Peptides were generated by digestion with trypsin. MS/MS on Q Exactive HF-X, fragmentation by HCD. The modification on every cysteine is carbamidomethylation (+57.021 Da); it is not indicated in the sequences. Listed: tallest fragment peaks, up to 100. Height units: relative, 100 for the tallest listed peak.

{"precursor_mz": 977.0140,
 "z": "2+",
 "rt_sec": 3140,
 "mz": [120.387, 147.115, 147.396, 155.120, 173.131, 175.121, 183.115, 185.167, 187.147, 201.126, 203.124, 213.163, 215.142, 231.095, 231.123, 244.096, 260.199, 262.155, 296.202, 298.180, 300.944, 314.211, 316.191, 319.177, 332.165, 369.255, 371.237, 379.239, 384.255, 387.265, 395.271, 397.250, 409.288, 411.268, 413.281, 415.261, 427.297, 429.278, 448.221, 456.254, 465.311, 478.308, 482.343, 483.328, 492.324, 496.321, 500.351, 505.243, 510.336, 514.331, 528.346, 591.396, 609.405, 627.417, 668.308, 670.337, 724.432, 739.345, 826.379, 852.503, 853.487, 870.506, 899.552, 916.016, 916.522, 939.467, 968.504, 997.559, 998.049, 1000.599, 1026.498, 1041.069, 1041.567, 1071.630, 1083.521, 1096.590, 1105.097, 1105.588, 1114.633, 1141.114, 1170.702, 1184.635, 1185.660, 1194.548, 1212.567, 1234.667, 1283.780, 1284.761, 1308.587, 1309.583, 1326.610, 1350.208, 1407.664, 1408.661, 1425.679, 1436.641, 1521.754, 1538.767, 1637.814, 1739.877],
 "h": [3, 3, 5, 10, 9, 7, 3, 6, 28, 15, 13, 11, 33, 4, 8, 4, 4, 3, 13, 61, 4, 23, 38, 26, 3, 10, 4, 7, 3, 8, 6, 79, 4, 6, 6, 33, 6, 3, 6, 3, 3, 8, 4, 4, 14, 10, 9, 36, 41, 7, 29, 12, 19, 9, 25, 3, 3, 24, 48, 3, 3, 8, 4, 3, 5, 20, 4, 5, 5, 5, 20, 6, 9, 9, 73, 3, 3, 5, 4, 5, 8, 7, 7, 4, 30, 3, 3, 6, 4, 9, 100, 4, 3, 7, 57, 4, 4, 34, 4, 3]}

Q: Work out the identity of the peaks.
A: 175.12: y1 +R | 262.16: y2 +S | 319.18: y3 +G | 448.22: y4 +E | 505.24: y5 +G | 668.31: y6 +Y | 739.35: y7 +A | 826.38: y8 +S | 939.47: y9 +L | 1026.50: y10 +S | 1083.52: y11 +G | 1212.57: y12 +E | 1326.61: y13 +N | 1425.68: y14 +V | 1538.77: y15 +L | 215.14: b2 +TL | 316.19: b3 +T | 415.26: b4 +V | 528.35: b5 +L | 627.42: b6 +V | 870.51: b8 +NE | 1194.55: y12-H2O | 1308.59: y13-H2O | 1309.58: y13-NH3 | 1407.66: y14-H2O | 1408.66: y14-NH3 | 298.18: b3-H2O | 397.25: b4-H2O | 510.34: b5-H2O | 609.41: b6-H2O | 724.43: b7-NH3 | 187.15: a2 | 387.27: a4 | 500.35: a5 | 968.50: parent-NH3^2 | 173.13: internal TV-CO | 183.12: internal TV-H2O | 185.17: internal VL-CO | 201.13: internal TV | 213.16: internal VL | 244.10: internal NE | 296.20: internal LTV-H2O | 314.21: internal LTV | 413.28: internal TVLV | 427.30: internal LTVL | 456.25: internal LVNE

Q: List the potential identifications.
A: TLTVLVNEGSLSAYGEGSR (confident, 99%)